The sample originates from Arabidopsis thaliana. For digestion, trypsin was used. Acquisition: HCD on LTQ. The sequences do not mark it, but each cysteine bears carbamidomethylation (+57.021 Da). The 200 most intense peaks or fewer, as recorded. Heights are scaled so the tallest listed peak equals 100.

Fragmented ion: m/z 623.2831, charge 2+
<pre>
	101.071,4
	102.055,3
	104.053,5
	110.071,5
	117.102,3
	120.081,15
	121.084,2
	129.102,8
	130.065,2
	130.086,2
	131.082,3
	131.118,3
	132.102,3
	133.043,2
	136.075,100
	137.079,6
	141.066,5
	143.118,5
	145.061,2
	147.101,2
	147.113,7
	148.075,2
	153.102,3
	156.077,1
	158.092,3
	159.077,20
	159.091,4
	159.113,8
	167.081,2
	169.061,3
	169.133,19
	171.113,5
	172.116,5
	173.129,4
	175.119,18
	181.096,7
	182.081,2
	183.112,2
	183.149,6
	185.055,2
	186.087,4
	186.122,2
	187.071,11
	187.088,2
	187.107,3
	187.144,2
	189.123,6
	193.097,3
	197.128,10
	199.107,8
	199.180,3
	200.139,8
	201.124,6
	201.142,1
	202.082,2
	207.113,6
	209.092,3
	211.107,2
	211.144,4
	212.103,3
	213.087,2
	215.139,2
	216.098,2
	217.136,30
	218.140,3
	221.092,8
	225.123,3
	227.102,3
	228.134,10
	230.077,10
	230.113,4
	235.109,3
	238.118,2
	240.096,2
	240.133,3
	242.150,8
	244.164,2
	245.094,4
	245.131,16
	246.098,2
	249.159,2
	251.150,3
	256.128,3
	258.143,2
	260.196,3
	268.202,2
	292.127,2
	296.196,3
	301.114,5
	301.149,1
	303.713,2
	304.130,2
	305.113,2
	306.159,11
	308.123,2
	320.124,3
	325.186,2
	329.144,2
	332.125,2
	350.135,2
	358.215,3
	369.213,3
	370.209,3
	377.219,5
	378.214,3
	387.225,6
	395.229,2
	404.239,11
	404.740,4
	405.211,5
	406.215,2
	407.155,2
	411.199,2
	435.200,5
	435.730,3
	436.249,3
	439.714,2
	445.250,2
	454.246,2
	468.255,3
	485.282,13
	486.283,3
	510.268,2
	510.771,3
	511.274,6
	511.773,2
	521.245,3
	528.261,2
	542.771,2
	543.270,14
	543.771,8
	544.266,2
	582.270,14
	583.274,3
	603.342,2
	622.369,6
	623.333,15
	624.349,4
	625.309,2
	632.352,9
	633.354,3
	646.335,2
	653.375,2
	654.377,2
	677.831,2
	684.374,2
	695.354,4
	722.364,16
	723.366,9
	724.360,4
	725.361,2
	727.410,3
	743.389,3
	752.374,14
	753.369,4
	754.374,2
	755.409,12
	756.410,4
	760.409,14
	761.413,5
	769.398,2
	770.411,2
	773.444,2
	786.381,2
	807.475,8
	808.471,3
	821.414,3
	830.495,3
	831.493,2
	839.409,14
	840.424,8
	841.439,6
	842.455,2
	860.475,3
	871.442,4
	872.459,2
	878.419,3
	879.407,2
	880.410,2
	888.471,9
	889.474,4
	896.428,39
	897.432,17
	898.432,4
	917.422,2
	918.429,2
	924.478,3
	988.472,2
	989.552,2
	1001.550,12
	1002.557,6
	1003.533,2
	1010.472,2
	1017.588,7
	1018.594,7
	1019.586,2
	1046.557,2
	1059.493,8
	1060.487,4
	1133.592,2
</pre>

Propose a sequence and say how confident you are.
DAYGSGLFEMR
Conf.: 99%

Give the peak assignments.
y1 175.119, y2 306.159, y3 435.200, y4 582.270, y5 695.354, y6 752.374, y7 839.409, y8 896.428, y9 1059.493, b2 187.071, b3 350.135, b4 407.155, y1-NH3 158.092, y7-H2O 2+ 411.199, y8-H2O 878.419, y8-NH3 879.407, y8-H2O 2+ 439.714, y9-H2O 2+ 521.245, b2-H2O 169.061, b3-H2O 332.125, a2 159.077, int GSG 202.082, int SGL-H2O 240.133, int SGL 258.143, int AYG 292.127, int YGS 308.123, int SGLF 405.211, E immonium 102.055, M immonium 104.053, F immonium 120.081, Y immonium 136.075, F immonium 13C 121.084, Y immonium 13C 137.079, int SGLF 13C 406.215, y4 13C 583.274, y8-NH3 13C 880.410, y8 13C 897.432, y8 13C2 898.432, y9 13C 1060.487